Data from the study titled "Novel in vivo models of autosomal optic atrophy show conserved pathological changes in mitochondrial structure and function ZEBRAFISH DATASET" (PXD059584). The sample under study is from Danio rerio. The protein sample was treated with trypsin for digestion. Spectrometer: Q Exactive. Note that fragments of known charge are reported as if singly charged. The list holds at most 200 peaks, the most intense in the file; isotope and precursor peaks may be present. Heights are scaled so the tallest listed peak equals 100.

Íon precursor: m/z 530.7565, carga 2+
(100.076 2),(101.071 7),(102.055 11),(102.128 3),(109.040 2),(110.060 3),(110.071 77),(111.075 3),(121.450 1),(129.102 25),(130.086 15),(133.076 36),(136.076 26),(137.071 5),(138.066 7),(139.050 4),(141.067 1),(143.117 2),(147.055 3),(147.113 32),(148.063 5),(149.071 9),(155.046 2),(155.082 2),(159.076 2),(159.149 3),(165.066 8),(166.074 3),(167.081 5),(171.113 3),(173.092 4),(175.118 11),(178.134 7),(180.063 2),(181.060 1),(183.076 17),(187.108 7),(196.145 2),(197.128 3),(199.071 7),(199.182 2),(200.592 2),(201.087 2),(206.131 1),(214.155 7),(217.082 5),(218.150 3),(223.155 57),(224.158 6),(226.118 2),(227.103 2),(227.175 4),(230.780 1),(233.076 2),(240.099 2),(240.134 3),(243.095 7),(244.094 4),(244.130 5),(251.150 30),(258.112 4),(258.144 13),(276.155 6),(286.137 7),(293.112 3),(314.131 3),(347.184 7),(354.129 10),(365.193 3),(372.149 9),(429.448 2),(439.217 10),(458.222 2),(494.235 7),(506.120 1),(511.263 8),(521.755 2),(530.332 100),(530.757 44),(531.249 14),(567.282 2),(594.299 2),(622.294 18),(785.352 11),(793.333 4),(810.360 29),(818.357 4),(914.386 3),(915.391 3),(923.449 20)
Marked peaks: 101.071: imm. Q, 102.055: imm. E, 110.071: imm. H, 111.075: imm. H M+1, 129.102: y1-H2O, 130.086: y1-NH3, 136.076: imm. Y, 147.113: y1, 223.155: a2, 224.158: a2 M+1, 244.094: internal NE, 251.150: b2, 258.144: y2-H2O, 276.155: y2, 293.112: internal YE, 347.184: b3-H2O, 365.193: b3, 372.149: internal NEQ, 439.217: y3, 494.235: b4, 521.755: precursor-H2O++, 530.757: precursor++, 567.282: y4, 594.299: a5, 622.294: b5, 785.352: b6, 793.333: y6-NH3, 810.360: y6, 923.449: y7
Rank 1: HINEQYEK [0.99]
Modified residues: none | Elemental formula: C46H69N13O16 | Mass error: -0.1 ppm | Cleavages seen: 7 of 7 | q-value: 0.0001 | Source protein: Neuronal-specific septin-3 (septin3, A2BGU8) | Taxon: Danio rerio